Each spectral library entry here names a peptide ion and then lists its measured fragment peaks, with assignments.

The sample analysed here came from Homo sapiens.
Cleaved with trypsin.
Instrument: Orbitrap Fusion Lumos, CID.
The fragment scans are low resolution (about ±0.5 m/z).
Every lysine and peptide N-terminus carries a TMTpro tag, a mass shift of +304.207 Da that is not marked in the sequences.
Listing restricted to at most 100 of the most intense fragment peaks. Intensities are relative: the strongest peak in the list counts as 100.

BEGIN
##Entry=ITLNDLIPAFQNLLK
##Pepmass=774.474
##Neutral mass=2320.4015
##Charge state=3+
Product m/z    Intensity      ion
============================================
1402.80        3              b_10
1255.71        3
1235.75        13             y_8+i
1234.78        30             y_8
1217.70        3
1089.65        4
1088.70        34             b_7+i
1087.73        98             b_7
1086.70        5
1066.74        3              y_6
975.68         4              b_6+i
974.66         17             b_6
937.08         13
936.27         31             b_14(2+)
928.10         3
927.33         4
920.68         3              y_5+i
919.66         8              y_5
902.36         4
882.45         3
881.52         3
880.19         69
879.52         84             b_13(2+)
878.83         3
871.49         3
870.74         4
862.67         4              b_5+i
861.58         16             b_5
855.63         3
849.72         3
826.77         3
824.47         3
823.26         16             b_12(2+)
813.71         3
811.24         3
792.58         4              y_4+i
791.64         11             y_4
785.54         4
784.56         12
765.63         4
763.07         7
762.20         5
760.51         4
759.41         5
757.61         7
756.52         6
754.98         3
754.06         4
753.17         3
751.35         4
750.43         3
749.21         4
748.07         5
746.63         3              b_4
744.59         4
741.28         4
739.46         4
738.46         3
735.53         3
732.37         3
731.27         6
726.73         3
724.63         6
722.35         3
721.31         3
720.22         3
716.44         3
708.82         3
702.31         6
681.92         3
678.60         3              y_3+i
677.60         9              y_3
674.53         7              y_9(2+)
672.50         3
671.50         11
654.49         4
632.49         4              b_3
619.11         5
618.13         100            y_8(2+)
617.47         4
610.16         3
609.29         17
565.55         9              y_2+i
564.52         54             y_2
563.52         4
562.54         3
558.40         5
548.46         4
546.60         3
544.55         19             b_7(2+)
534.08         3
488.57         3
487.94         14             b_6(2+)
452.40         8              y_1+i
451.43         58             y_1
450.42         4
444.29         6
431.47         6
418.40         3              b_1
388.32         3
END
Confidence in the match: 99%

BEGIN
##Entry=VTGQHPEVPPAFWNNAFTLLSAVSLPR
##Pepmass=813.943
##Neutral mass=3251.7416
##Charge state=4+
Product m/z    Intensity      ion
============================================
1426.50        7
1263.19        6
1206.84        11
1141.32        7
1100.23        10
1099.13        10             b_17(2+)
1070.99        8
1057.69        6
1035.31        7
1028.03        9
1027.23        11
1025.97        11             b_16(2+)
1002.55        8
1001.58        9
989.88         11
989.11         33
957.53         98
955.55         7              y_9
951.59         26
947.74         5
945.85         5
932.59         8
931.49         11
930.41         28
928.98         39
928.35         76
923.54         6
922.65         9
920.02         6
919.14         41
903.92         8
895.78         7
889.90         39
889.25         64
883.56         7
882.47         8
876.51         15
875.79         11
874.58         5
873.39         13
871.77         29
869.17         8
866.44         12
865.63         25
844.60         6
843.32         35
842.53         79             y_8
833.15         8
820.09         5
805.72         14
804.63         11
803.59         16
802.78         7
801.83         15
801.01         26
799.10         100
798.35         11
795.61         7
794.76         16
790.38         8
783.69         19
782.77         19
775.86         59
770.53         18
769.74         18
767.35         22
761.32         18
755.73         11
754.59         5
752.97         12
752.04         46             y_14(2+)
733.53         14
730.53         10             y_7+i
729.53         19             y_7
714.92         13
714.28         36
712.68         8
709.64         8              b_11(2+)
705.43         11
704.49         12
690.74         11
684.53         83
680.70         8
660.80         11
643.45         7
642.45         12             y_6
640.71         20
639.88         8
629.43         5
590.61         9
577.17         31             b_8(2+)
572.47         9
571.43         17             y_5
500.35         8
473.36         6              y_4+i
472.38         22             y_4
451.42         18
386.26         8              y_3+i
385.32         25             y_3
272.20         12             y_2
END
Confidence in the match: 99%

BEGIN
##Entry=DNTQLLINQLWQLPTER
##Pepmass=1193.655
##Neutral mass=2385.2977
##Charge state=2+
Product m/z    Intensity      ion
============================================
1967.04        8              y_16
1937.13        7
1936.02        17
1885.00        10             b_13
1811.98        13
1771.94        9              b_12
1665.87        7
1664.98        34
1663.96        13
1649.00        6
1643.94        6              b_11
1624.97        6              y_13+i
1623.93        7              y_13
1539.39        7
1511.86        7              y_12+i
1510.88        15             y_12
1457.89        11             b_10
1454.84        8
1453.86        7
1453.09        6
1398.78        6              y_11+i
1397.81        16             y_11
1383.79        13
1382.84        12
1344.72        7              b_9
1342.89        6
1340.72        6
1339.77        19
1338.76        16
1317.62        6
1300.96        5
1285.74        8              y_10+i
1284.73        24             y_10
1282.80        9
1281.75        9
1269.69        5
1268.66        9
1267.77        8              y_10-NH3
1250.78        8
1241.86        5
1216.82        6              b_8
1178.31        9
1176.86        12
1175.84        14
1173.97        8
1172.98        12
1171.85        16
1170.67        10             y_9
1168.88        13
1167.87        6
1167.01        14
1165.72        9
1164.76        7
1163.88        10
1162.90        8
1161.87        10
1161.24        10
1160.58        7
1158.55        8
1156.86        12
1154.59        7
1153.74        5
1152.85        7
1151.66        12
1150.82        21
1144.78        7
1143.62        13
1142.36        100
1135.81        7
1130.15        6
1129.24        20
1119.73        14
1118.73        13
1107.82        23
1105.71        7
1104.77        5
1103.78        7              b_7+i
1102.74        14             b_7
1093.64        7
1080.68        8
1048.76        22
1047.71        22
1042.65        6              y_8
1004.67        8
1003.68        9
989.62         15             b_6
984.34         6
932.64         7
929.57         10             y_7
876.55         10             b_5
763.49         7              b_4
743.53         6              y_6
738.50         8
723.50         7
722.51         10
652.47         6
502.35         8              y_4
451.46         9
420.31         5              b_1
418.38         10
END
Confidence in the match: 99%

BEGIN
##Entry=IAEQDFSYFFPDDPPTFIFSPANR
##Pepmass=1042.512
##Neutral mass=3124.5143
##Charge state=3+
Product m/z    Intensity      ion
============================================
1881.86        10
1880.85        24             b_13+i
1879.85        17             b_13
1575.76        21
1574.76        40             y_14+i
1573.72        37             y_14
1554.79        20
1553.81        71             b_10+i
1552.79        72             b_10
1407.74        15
1406.76        39             b_9+i
1405.74        37             b_9
1339.00        10
1336.60        13
1335.70        13
1334.86        12
1325.71        14
1313.86        11
1298.39        10
1292.91        12
1291.88        25             b_19(2+)
1276.85        18
1259.64        22             b_8+i
1258.71        25             b_8
1247.75        23
1246.71        23             y_11
1244.52        26
1243.52        92
1237.34        12
1222.38        11
1218.71        27
1217.84        11
1210.96        19
1208.72        10
1207.50        14
1200.62        11
1190.74        10             y_20(2+)
1187.57        11
1177.85        18
1171.22        13
1162.73        10
1161.65        21             b_17(2+)
1159.40        10
1153.25        26
1152.16        11
1150.63        11
1144.17        20
1131.93        10
1121.80        11
1118.52        15
1117.58        20
1078.51        11
1077.65        22
1068.72        15
1067.72        27
1056.62        12
1031.80        14
1030.33        21
1025.78        10
1022.89        16
1017.44        13
1016.15        33             y_17(2+)
1012.67        19
1010.52        16
1008.52        17             b_6
991.13         12
989.51         11
970.12         12
952.50         13
944.89         21
942.58         12
935.54         11
934.75         11             y_16(2+)
932.66         19
883.59         15
862.42         18
861.58         53
860.93         38             y_15(2+)
804.52         20             y_7
788.41         24
787.65         100            y_14(2+)
786.52         23
777.23         21
752.39         11
751.29         11
741.70         12
703.60         38             b_9(2+)
692.39         16             y_6+i
691.37         42             y_6
630.11         12
624.18         45             y_11(2+)
621.55         16
620.88         30
618.46         18             b_3
552.46         16
545.27         10             y_5+i
544.32         27             y_5
539.40         11
457.26         19             y_4
451.31         15
END
Confidence in the match: 99%